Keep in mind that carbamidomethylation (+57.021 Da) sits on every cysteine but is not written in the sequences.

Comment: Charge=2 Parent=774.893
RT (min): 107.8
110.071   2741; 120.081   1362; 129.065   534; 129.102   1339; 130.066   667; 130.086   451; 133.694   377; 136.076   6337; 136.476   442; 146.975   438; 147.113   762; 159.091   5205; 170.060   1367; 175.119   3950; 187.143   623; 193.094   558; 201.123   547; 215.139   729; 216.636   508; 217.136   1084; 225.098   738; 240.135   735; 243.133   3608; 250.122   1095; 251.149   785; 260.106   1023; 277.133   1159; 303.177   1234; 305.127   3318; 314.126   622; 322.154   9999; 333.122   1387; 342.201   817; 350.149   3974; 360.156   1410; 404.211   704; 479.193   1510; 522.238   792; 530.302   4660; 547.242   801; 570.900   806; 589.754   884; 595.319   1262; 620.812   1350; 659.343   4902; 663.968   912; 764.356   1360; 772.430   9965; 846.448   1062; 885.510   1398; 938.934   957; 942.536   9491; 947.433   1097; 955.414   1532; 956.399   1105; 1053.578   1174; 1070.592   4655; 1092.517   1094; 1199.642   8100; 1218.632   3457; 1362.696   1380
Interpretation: WYEQGILENIQR
P(correct): 99%
Lower-ranked matches: none
Molecular formula: C70H105N19O21; Monoisotopic mass: 1547.7732 Da; Species: Homo sapiens; Stretches of unproven order: N9-I10
Fragment annotation:
175.119	y1
303.177	y2
530.302	y4
659.343	y5
772.430	y6
885.510	y7
942.536	y8
1070.592	y9
1199.642	y10
1362.696	y11
350.149	b2
479.193	b3
322.154	a2
215.139	LE-CO internal
243.133	LE internal
136.076	immonium Y
159.091	immonium W

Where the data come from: Source species: Homo sapiens. Recorded for this sample: strain: K562; treatment: none (nuclear proteome); extract: nuclear extract, FASP digest; method: label-free, SAX fractionation; fraction: SAX pH 4. Precursors were fragmented using HCD.